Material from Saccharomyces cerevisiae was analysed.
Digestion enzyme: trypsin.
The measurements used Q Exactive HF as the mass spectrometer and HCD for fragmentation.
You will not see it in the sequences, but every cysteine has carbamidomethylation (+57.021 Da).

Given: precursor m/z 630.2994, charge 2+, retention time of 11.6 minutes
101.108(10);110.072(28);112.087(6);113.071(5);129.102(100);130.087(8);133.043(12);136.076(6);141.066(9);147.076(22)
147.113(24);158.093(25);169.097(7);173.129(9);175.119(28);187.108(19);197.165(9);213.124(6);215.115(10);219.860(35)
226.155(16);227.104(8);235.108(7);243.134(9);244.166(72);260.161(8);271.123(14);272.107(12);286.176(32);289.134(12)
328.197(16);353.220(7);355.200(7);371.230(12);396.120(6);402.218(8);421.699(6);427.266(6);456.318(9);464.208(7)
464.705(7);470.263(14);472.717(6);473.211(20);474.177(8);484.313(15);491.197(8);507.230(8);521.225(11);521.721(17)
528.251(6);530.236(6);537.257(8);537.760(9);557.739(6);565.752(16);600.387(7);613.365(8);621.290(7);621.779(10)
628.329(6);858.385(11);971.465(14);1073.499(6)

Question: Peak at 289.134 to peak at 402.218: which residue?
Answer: Peak-to-peak difference 113.084; matches leucine or isoleucine (L/I), residue mass 113.084.

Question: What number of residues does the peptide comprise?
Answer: 11 residues long.

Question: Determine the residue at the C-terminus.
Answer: That is lysine (K).

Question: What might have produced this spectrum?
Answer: CKLDDASPEPK
Match probability: 99%

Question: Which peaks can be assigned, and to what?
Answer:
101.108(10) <imm(K)>;110.072(28) <none>;112.087(6) <none>;113.071(5) <none>;129.102(100) <y1-H2O>;130.087(8) <y1-NH3>;133.043(12) <a1>;136.076(6) <none>;141.066(9) <none>;147.076(22) <none>
147.113(24) <y1>;158.093(25) <none>;169.097(7) <none>;173.129(9) <none>;175.119(28) <none>;187.108(19) <none>;197.165(9) <none>;213.124(6) <none>;215.115(10) <none>;219.860(35) <none>
226.155(16) <y2-H2O>;227.104(8) <none>;235.108(7) <none>;243.134(9) <none>;244.166(72) <y2>;260.161(8) <none>;271.123(14) <b2-H2O>;272.107(12) <b2-NH3>;286.176(32) <none>;289.134(12) <b2>
328.197(16) <none>;353.220(7) <none>;355.200(7) <y3-H2O>;371.230(12) <none>;396.120(6) <none>;402.218(8) <b3>;421.699(6) <none>;427.266(6) <none>;456.318(9) <none>;464.208(7) <none>
464.705(7) <none>;470.263(14) <y4>;472.717(6) <none>;473.211(20) <none>;474.177(8) <none>;484.313(15) <none>;491.197(8) <none>;507.230(8) <none>;521.225(11) <none>;521.721(17) <none>
528.251(6) <none>;530.236(6) <none>;537.257(8) <none>;537.760(9) <none>;557.739(6) <none>;565.752(16) <none>;600.387(7) <none>;613.365(8) <none>;621.290(7) <none>;621.779(10) <none>
628.329(6) <y6>;858.385(11) <y8>;971.465(14) <y9>;1073.499(6) <none>